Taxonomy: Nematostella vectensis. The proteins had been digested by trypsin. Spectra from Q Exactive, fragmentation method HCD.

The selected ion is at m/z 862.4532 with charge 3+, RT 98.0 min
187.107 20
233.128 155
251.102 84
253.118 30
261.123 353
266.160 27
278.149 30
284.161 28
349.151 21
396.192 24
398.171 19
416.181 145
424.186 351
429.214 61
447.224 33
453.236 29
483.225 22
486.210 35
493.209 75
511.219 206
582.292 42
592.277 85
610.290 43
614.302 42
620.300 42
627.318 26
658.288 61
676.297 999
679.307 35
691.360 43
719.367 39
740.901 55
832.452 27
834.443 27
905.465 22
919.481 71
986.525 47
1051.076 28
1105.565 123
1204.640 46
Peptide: NAYHKPSINLDKVWSLVSEQTR
Conf.: fairly confident, 90%
Precursor error: -0.8 ppm; Share of listed intensity explained: 17%; Cleavages seen: 10 of 21; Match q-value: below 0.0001; Protein match: Large ribosomal subunit protein uL15 (NEMVEDRAFT_v1g85854, A7RLF6); Protein positions: 52-73; Taxon: Nematostella vectensis; Precursor neutral mass: 2584.338 Da
Interpreted peaks:
187.107 20 ?
233.128 155 ?
251.102 84 ?
253.118 30 ?
261.123 353 ?
266.160 27 ?
278.149 30 ?
284.161 28 ?
349.151 21 b3
396.192 24 ?
398.171 19 ?
416.181 145 ?
424.186 351 ?
429.214 61 ?
447.224 33 ?
453.236 29 ?
483.225 22 ?
486.210 35 b4
493.209 75 ?
511.219 206 ?
582.292 42 ?
592.277 85 ?
610.290 43 ?
614.302 42 b5
620.300 42 y5
627.318 26 b11++
658.288 61 ?
676.297 999 ?
679.307 35 ?
691.360 43 b12++
719.367 39 y6
740.901 55 b13++
832.452 27 y7
834.443 27 ?
905.465 22 ?
919.481 71 y8
986.525 47 y17++
1051.076 28 ?
1105.565 123 y9
1204.640 46 y10